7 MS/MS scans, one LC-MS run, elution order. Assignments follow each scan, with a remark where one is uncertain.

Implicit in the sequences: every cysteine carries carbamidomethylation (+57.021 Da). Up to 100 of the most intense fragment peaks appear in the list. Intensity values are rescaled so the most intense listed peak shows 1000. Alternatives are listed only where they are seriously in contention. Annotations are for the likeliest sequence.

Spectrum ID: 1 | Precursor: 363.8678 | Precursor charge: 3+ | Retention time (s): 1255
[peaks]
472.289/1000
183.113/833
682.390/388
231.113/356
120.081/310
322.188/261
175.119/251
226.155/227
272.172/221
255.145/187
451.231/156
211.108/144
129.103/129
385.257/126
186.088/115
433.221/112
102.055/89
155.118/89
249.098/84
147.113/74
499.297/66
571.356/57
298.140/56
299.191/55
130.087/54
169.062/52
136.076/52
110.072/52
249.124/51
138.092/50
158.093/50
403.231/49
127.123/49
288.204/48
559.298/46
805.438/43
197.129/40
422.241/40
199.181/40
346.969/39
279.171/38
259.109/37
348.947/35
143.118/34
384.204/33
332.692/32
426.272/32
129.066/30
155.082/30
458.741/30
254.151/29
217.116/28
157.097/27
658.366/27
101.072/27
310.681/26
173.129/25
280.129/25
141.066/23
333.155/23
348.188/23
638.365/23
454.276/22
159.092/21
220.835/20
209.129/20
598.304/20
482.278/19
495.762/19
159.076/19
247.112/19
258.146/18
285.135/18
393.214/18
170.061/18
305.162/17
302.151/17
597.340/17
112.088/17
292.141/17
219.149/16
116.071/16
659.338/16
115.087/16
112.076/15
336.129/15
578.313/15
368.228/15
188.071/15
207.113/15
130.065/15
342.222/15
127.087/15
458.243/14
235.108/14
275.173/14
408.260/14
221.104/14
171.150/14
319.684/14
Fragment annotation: 101.072 = immonium Q, 110.072 = immonium H, 120.081 = immonium F, 129.103 = a2, 130.087 = y1-NH3, 138.092 = y2 2+, 147.113 = y1, 157.097 = b2, 258.146 = y2-NH3, 275.173 = y2, 422.241 = y3, 458.741 = y7-NH3 2+, 495.762 = y8 2+, 559.298 = y4, 658.366 = y5, 805.438 = y6
Call: VGQFVHFQK (probable, 90%)
Mods: none | Molecular formula: C52H76N14O12 | Theoretical neutral mass: 1088.5767 Da | Residues whose order the peaks leave open: none

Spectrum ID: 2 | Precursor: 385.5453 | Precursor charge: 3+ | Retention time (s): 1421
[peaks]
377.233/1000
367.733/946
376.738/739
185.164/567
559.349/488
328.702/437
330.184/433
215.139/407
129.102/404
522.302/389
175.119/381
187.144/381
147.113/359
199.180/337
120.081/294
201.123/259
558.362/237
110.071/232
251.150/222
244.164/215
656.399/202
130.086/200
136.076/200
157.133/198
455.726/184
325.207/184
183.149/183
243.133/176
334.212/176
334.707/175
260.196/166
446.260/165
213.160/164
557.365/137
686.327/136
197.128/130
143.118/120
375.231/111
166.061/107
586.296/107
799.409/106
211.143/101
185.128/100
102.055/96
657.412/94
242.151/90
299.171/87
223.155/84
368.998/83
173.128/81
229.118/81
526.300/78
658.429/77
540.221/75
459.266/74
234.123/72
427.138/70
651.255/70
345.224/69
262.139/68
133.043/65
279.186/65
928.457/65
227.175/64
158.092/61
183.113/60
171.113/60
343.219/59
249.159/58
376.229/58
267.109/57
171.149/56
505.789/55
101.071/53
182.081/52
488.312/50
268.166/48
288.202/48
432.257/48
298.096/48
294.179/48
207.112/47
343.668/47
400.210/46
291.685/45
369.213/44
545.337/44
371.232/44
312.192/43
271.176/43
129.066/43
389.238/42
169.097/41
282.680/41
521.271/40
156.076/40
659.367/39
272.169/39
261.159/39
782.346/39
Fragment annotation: 102.055 = immonium E, 110.071 = immonium H, 129.102 = y1-H2O, 130.086 = y1-NH3, 133.043 = immonium C(cam), 147.113 = y1, 199.180 = a2, 227.175 = b2, 260.196 = y2, 343.668 = y5 2+, 371.232 = y3-H2O, 389.238 = y3, 400.210 = y6 2+, 455.726 = y7-H2O 2+, 521.271 = y8 2+, 526.300 = y4, 686.327 = y5, 799.409 = y6, 928.457 = y7
Call: IIEICHELK (probable, 90%)
Mods: only the fixed ones | Molecular formula: C51H87N13O15S | Theoretical neutral mass: 1153.6165 Da | Residues whose order the peaks leave open: none

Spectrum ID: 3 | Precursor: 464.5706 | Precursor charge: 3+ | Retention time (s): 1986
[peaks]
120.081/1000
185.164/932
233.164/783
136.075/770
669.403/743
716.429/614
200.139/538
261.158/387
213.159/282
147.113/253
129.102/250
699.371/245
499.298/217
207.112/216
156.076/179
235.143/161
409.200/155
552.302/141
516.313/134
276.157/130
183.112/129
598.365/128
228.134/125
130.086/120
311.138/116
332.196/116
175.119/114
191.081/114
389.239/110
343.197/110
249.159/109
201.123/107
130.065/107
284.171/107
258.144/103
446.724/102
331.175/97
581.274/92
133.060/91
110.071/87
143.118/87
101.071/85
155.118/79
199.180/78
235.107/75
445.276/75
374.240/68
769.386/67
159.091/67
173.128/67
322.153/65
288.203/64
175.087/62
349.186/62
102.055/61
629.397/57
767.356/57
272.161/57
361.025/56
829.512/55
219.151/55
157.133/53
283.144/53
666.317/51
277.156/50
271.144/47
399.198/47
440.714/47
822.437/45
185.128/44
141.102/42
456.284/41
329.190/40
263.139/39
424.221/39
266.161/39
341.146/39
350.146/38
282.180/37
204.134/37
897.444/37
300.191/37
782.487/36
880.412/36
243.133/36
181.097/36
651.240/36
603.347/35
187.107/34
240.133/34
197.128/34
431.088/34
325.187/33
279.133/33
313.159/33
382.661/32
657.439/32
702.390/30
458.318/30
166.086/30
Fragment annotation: 101.071 = immonium Q, 102.055 = immonium E, 110.071 = immonium H, 120.081 = immonium F, 129.102 = y1-H2O, 130.086 = y1-NH3, 147.113 = y1, 233.164 = a2, 261.158 = b2, 266.161 = y2-H2O, 284.171 = y2, 399.198 = y3, 440.714 = y7-NH3 2+, 769.386 = y6, 880.412 = b7, 897.444 = y7
Call: LFSFQEQIDHK (confident, 99%)
Mods: none | Molecular formula: C64H94N16O19 | Theoretical neutral mass: 1390.6881 Da | Residues whose order the peaks leave open: L1-F2, S3-F4, E6-Q7
Probably mixed in: VISLAALNK (2+), giving 213.159 = b2, 300.191 = b3, 374.240 = y3, 445.276 = y4, 516.313 = y5, 629.397 = y6, 716.429 = y7, 829.512 = y8

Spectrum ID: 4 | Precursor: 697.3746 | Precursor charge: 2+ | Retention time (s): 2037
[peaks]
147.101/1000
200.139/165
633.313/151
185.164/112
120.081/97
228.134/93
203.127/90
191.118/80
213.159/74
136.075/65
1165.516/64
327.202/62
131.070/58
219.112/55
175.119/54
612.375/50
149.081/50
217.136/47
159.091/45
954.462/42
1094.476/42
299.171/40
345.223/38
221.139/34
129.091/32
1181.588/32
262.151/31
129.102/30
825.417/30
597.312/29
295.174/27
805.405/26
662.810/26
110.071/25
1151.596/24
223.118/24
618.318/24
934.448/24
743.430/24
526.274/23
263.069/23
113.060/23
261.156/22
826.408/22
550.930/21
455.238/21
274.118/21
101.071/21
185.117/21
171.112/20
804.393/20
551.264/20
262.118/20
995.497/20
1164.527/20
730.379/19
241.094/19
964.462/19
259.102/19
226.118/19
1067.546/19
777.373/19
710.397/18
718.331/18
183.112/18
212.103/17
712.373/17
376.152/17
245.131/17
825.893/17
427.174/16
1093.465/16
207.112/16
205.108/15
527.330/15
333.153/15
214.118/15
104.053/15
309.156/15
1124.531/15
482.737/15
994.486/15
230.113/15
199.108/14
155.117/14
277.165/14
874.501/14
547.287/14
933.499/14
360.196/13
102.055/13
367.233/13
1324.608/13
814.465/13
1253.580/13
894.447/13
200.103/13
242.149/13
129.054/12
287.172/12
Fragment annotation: 102.055 = immonium E, 110.071 = immonium H, 129.102 = y1-H2O, 185.164 = a2, 213.159 = b2, 261.156 = y2, 327.202 = b3, 455.238 = y4, 526.274 = y5, 597.312 = y6, 710.397 = y7, 825.417 = y8, 954.462 = y9, 1067.546 = y10, 1181.588 = y11
Call: IVNLEDLAAGHNK (probable, 90%)
Mods: none | Molecular formula: C60H100N18O20 | Theoretical neutral mass: 1392.7361 Da | Residues whose order the peaks leave open: I1-V2, G10-H11, N12-K13

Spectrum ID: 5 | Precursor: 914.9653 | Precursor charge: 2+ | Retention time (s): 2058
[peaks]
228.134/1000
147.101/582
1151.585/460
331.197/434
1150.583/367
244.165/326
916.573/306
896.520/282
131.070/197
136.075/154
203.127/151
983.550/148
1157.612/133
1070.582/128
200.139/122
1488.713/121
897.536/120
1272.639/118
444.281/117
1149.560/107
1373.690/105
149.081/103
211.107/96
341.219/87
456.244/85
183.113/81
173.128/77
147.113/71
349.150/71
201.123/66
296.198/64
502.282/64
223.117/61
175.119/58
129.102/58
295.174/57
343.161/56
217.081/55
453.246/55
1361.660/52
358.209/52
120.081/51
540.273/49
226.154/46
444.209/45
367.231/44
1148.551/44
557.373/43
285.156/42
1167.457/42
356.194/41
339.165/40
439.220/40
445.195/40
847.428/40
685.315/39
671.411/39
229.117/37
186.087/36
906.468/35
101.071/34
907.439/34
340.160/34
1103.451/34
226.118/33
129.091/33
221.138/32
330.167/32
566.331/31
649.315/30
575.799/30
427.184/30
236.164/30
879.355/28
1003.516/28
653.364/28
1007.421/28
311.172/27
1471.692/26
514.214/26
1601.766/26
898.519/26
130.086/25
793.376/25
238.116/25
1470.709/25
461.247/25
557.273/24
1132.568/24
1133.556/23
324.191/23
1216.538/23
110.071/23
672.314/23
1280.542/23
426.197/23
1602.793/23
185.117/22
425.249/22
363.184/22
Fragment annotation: 101.071 = immonium Q, 129.102 = y1-H2O, 130.086 = y1-NH3, 147.113 = y1, 173.128 = int. IS-CO, 183.113 = int. IS-H2O, 200.139 = a2, 201.123 = int. IS, 211.107 = b2-NH3, 217.081 = int. DT, 226.118 = int. PQ, 226.154 = y2-H2O, 228.134 = b2, 229.117 = int. ID, 244.165 = y2, 324.191 = b3-NH3, 330.167 = int. IDT, 331.197 = y3, 340.160 = int. PQN, 341.219 = b3, 343.161 = int. NID, 356.194 = int. QNI, 439.220 = b4-NH3, 444.209 = int. NIDT, 444.281 = y4, 445.195 = int. IDTD, 453.246 = int. PQNI, 456.244 = b4, 566.331 = int. PQNII, 653.364 = int. PQNIIS, 671.411 = y6, 672.314 = b6, 896.520 = y8, 983.550 = y9, 1070.582 = y10, 1157.612 = y11, 1272.639 = y12, 1373.690 = y13, 1470.709 = y14-H2O, 1471.692 = y14-NH3, 1488.713 = y14
Call: LNIDTDSSSPQNIISPK (confident, 99%)
Mods: none | Molecular formula: C77H129N21O30 | Theoretical neutral mass: 1827.9214 Da | Residues whose order the peaks leave open: L1-N2, P10-Q11, N12-I13

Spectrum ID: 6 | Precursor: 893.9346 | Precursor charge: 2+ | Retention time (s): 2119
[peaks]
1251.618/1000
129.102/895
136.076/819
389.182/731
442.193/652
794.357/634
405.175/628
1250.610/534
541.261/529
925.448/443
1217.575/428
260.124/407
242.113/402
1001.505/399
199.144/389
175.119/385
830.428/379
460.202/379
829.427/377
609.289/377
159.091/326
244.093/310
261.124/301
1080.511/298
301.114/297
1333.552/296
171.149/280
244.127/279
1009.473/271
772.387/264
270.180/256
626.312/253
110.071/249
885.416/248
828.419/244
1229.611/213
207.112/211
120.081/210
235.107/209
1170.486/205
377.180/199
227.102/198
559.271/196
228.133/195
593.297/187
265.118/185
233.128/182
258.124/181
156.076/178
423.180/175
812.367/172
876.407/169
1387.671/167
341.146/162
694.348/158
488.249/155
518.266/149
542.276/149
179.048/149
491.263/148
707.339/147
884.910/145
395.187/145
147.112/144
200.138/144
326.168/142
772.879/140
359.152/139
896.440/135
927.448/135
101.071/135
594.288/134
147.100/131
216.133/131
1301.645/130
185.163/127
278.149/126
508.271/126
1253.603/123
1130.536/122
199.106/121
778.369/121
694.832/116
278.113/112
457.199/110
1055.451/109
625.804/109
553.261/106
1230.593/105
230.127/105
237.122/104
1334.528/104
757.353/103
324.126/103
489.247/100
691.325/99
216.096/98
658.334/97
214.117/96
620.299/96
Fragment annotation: 110.071 = immonium H, 120.081 = immonium F, 175.119 = y1, 216.096 = a2, 244.093 = b2, 301.114 = b3, 457.199 = b5, 553.261 = b6-NH3, 609.289 = y10 2+, 694.348 = y12 2+, 707.339 = b7, 772.387 = y14 2+, 778.369 = b8, 884.910 = p-H2O 2+, 885.416 = p-NH3 2+, 1009.473 = y8, 1080.511 = y9, 1217.575 = y10, 1387.671 = y12
Call: NEGVGIHADPTCLTFR (likely, 75%); or NEGVGLHADPTCLTFR (unlikely, 25%)
Mass alone cannot separate the I and L versions.
Probably mixed in: SATYLPEVPAHEGWTK (2+), giving 147.112 = y1, 260.124 = b3, 491.263 = y4, 620.299 = y5, 925.448 = y8, 1250.610 = y11

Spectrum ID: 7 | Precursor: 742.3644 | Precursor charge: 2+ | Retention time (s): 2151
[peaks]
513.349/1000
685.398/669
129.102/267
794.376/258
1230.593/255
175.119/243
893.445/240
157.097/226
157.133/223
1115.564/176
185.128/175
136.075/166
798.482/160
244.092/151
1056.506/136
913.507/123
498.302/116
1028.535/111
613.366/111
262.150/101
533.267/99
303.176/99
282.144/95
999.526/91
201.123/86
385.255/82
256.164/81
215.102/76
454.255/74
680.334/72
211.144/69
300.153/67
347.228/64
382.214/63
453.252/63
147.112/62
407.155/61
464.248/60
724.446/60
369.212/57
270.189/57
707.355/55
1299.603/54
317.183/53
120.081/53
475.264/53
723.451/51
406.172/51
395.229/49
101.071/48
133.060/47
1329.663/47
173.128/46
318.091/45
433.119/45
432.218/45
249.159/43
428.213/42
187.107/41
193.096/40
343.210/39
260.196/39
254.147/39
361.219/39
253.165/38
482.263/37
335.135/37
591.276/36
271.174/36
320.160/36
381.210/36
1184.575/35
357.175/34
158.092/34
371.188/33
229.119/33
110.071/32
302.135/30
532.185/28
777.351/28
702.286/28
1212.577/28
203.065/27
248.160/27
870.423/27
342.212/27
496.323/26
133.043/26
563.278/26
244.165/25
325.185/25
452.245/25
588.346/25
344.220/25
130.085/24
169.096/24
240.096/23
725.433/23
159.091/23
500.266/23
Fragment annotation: 101.071 = immonium Q, 120.081 = immonium F, 136.075 = immonium Y, 157.133 = a2, 158.092 = y1-NH3, 175.119 = y1, 185.128 = b2, 282.144 = b3-H2O, 300.153 = b3, 303.176 = y2, 357.175 = int. LDQ, 407.155 = int. DQY, 428.213 = b4, 432.218 = y3, 533.267 = y4, 563.278 = a5, 591.276 = b5, 680.334 = y5, 777.351 = y6-NH3, 794.376 = y6, 893.445 = y7, 1056.506 = y8, 1184.575 = y9, 1299.603 = y10
Call: ALDQYVNFTEQR (confident, 99%)
Mods: none | Molecular formula: C65H98N18O22 | Theoretical neutral mass: 1482.7103 Da | Residues whose order the peaks leave open: A1-L2

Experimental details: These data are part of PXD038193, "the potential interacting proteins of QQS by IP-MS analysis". Species sampled: Arabidopsis thaliana. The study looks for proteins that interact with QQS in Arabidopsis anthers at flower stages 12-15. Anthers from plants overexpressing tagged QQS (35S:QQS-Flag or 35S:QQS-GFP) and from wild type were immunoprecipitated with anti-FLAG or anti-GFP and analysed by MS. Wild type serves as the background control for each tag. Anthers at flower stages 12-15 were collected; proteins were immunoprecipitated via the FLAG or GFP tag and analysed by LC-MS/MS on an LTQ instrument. Conditions of this sample: material: anthers; time: flower stage 12-15; genotype: QQS overexpression (35S:QQS-GFP); extract: anti-GFP immunoprecipitation. Proteins were digested with trypsin. Measured on LTQ (HCD).